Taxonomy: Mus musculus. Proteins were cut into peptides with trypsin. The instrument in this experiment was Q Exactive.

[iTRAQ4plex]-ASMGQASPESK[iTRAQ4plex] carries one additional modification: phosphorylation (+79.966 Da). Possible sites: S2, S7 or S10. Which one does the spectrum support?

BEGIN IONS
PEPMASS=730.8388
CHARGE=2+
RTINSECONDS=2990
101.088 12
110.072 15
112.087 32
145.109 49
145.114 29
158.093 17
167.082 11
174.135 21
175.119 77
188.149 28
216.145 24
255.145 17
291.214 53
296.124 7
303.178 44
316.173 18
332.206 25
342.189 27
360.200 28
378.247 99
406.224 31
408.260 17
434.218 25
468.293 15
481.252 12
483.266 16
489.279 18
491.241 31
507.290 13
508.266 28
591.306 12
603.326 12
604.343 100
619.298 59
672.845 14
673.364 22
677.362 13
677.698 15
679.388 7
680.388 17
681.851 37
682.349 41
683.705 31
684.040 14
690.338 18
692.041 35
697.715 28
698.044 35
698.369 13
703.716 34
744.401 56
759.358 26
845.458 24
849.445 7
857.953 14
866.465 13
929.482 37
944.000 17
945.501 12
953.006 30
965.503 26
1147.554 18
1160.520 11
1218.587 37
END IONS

[iTRAQ4plex]-ASMGQAS[Phospho]PESK[iTRAQ4plex], with S7 as the site. The site that agrees with y2 at 378.247, y3 at 507.290 and y4 at 604.343 is S7 and not S10. The assignment to S7 agrees with b2 at 303.178, b4 at 491.241 and b5 at 619.298, while the assignment to S2 does not.

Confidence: 99%
Peaks accounted for: [(145.11, "intact tag"), (188.15, "a1"), (216.15, "b1"), (291.21, "y1"), (303.18, "b2"), (378.25, "y2"), (406.22, "a3"), (434.22, "b3"), (489.28, "y3-H2O"), (491.24, "b4"), (507.29, "y3"), (591.31, "a5"), (604.34, "y4"), (619.30, "b5"), (673.36, "y5-H3PO4"), (681.85, "precursor-H3PO4^2+"), (682.35, "precursor-H3PO4^2+ iso1"), (690.34, "b6"), (744.40, "y6-H3PO4"), (759.36, "b7-H3PO4"), (929.48, "y8-H3PO4"), (1147.55, "y10-H3PO4")]